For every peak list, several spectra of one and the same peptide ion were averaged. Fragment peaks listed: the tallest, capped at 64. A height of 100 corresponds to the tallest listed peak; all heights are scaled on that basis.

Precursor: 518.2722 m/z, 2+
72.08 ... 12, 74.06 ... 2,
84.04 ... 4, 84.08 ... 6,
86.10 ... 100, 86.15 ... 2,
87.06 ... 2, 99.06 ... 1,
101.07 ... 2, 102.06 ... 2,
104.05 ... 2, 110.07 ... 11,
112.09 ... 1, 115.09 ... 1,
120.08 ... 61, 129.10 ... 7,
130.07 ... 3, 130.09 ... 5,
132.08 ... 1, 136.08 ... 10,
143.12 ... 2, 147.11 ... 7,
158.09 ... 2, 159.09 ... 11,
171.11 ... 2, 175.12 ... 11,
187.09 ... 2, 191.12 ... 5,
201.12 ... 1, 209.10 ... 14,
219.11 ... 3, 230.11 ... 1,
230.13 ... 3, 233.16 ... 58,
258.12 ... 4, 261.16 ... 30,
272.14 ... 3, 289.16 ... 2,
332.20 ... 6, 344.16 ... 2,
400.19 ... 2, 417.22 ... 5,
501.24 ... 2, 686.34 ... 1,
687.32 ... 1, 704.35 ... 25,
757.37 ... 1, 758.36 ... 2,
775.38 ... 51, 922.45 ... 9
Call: IFAWTQNR
Probability: 0.99
Matched intensity: 82%
Organism: Escherichia coli
Marked peaks:
* 74.06 = imm(T)
* 84.04 = imm(Q-NH3)
* 86.10 = imm(L/I)
* 87.06 = imm(N)
* 101.07 = imm(Q)
* 112.09 = imm(R-NH3)
* 120.08 = imm(F)
* 158.09 = y1-NH3
* 159.09 = imm(W)
* 175.12 = y1
* 191.12 = int(FA-CO)
* 219.11 = int(FA)
* 230.11 = int(TQ)
* 230.13 = int(AW-CO)
* 233.16 = a2
* 258.12 = int(AW)
* 261.16 = b2
* 272.14 = y2-NH3
* 289.16 = y2
* 332.20 = b3
* 344.16 = y5-NH3^2
* 400.19 = y3-NH3
* 417.22 = y3
* 501.24 = y4-NH3
* 686.34 = y5-H2O
* 687.32 = y5-NH3
* 704.35 = y5
* 757.37 = y6-H2O
* 758.36 = y6-NH3
* 775.38 = y6
* 922.45 = y7

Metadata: Sampled organism(s): Escherichia coli. The spectra were recorded with HCD fragmentation.